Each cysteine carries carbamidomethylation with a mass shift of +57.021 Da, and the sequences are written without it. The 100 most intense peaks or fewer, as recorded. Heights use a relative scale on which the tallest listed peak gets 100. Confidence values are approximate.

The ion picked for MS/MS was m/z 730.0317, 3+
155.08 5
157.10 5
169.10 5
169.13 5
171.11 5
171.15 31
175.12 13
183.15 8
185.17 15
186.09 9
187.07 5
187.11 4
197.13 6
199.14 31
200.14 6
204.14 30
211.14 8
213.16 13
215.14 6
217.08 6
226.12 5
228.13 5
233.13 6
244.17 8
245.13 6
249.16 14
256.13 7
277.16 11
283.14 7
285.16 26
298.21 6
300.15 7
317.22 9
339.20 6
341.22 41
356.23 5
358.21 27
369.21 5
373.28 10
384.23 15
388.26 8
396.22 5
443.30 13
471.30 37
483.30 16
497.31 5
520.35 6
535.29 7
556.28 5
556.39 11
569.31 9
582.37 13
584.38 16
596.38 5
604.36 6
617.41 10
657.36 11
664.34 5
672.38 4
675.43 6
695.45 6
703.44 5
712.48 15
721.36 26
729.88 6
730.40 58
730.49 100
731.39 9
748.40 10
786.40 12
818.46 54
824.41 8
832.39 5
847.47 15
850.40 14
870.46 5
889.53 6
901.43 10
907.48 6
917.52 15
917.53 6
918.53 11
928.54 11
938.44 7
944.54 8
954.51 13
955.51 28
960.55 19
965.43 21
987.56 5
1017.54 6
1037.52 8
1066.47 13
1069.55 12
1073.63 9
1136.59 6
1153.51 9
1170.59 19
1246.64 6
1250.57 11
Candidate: VVVGQVLADGPSTDEGEM(ox)ALGK
Probability correct: 0.99
Elemental formula: C92H154N24O35S
Precursor error: +0.2 ppm
Backbone bonds with an ion: 16 of 21
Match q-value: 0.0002
Order not fixed by the main ion series: G4-Q5, A8-G10, G21-K22
Fragment annotation: internal QVL 341.22; a2 171.15; b2 199.14; y2 204.14; y7 721.36; internal VGQ 285.16; y9 965.43; b5 483.30; internal VVGQ 384.23; y8 850.40; b6 582.37; y10 1066.47; y8-CH4SO 786.40; y7-CH4SO 657.36; y12 1250.57; y9-CH4SO 901.43; y11 1153.51; y3 317.22; y4 388.26; internal LAD 300.15; y5 535.29; b3 298.21; b7 695.45; y6 664.34; y8-H2O 832.39; y2-NH3 187.11

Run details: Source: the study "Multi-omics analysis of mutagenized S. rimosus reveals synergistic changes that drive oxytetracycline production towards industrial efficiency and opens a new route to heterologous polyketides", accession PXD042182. The sample comes from Streptomyces rimosus subsp. rimosus. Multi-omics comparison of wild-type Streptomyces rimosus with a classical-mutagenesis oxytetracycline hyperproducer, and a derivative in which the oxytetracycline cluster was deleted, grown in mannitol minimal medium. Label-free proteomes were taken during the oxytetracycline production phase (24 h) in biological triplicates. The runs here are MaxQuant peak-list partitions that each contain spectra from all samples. Sample conditions: material: cells. Enzyme: trypsin. The instrument was Q Exactive HF. Fragments with a clear isotope pattern were recalculated as singly charged ions.